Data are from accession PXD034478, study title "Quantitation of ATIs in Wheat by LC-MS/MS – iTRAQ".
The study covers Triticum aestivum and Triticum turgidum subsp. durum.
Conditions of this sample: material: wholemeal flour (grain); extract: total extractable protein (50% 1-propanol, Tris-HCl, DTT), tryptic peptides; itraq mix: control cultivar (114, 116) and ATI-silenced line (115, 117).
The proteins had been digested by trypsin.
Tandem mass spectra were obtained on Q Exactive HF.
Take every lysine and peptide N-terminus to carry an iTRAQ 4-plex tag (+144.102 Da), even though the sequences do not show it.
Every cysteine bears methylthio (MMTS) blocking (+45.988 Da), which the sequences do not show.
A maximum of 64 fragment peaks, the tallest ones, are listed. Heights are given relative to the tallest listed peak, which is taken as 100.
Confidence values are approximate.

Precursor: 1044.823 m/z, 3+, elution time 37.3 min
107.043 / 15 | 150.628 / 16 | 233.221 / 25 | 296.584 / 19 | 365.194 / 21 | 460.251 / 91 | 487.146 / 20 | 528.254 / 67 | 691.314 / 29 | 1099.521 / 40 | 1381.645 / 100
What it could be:
* GYYPTSPQQSGQGQQPGQGQSGYFPTSR, 0.60
Fragment annotation:
* 1381.645 = y13
* 460.251 = y4
* 528.254 = b3
* 1099.521 = y10
* 365.194 = b2